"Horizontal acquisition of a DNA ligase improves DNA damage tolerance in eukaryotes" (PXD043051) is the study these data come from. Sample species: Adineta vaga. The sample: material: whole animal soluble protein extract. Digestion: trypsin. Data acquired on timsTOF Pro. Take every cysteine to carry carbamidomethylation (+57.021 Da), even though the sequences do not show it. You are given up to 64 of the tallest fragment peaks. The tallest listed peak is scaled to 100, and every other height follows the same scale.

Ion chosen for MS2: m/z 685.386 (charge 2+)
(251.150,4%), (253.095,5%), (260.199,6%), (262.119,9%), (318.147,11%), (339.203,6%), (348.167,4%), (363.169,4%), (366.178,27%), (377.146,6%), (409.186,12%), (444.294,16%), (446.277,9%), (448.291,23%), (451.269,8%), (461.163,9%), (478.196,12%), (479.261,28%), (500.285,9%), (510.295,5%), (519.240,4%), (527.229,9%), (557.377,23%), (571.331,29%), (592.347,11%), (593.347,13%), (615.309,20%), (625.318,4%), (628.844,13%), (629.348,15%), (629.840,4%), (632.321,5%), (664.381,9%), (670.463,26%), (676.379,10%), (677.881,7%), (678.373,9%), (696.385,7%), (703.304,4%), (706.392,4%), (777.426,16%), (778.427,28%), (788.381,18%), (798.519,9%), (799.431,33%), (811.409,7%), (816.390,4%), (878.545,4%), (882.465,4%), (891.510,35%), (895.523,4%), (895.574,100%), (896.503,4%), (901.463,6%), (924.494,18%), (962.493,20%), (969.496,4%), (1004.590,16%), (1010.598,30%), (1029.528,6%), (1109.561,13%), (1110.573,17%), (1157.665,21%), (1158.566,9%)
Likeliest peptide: IDHLLNAFWIK
Conf.: 99%
PTMs: none | Matched intensity: 37% | Backbone bonds with an ion: 9 of 10 | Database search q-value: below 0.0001 | Order not fixed by the main ion series: I10-K11
Annotation:
- y2, 260.199
- b3-H2O, 348.167
- b3, 366.178
- y3, 446.277
- a4, 451.269
- b4, 479.261
- y9 2+, 571.331
- b5, 592.347
- y4, 593.347
- y10 2+, 628.844
- y10 2+ isotope, 629.348
- y5, 664.381
- p-H2O 2+, 676.379
- b6, 706.392
- b7, 777.426
- y6, 778.427
- y7, 891.510
- a8, 896.503
- b8, 924.494
- y8, 1004.590
- b9, 1110.573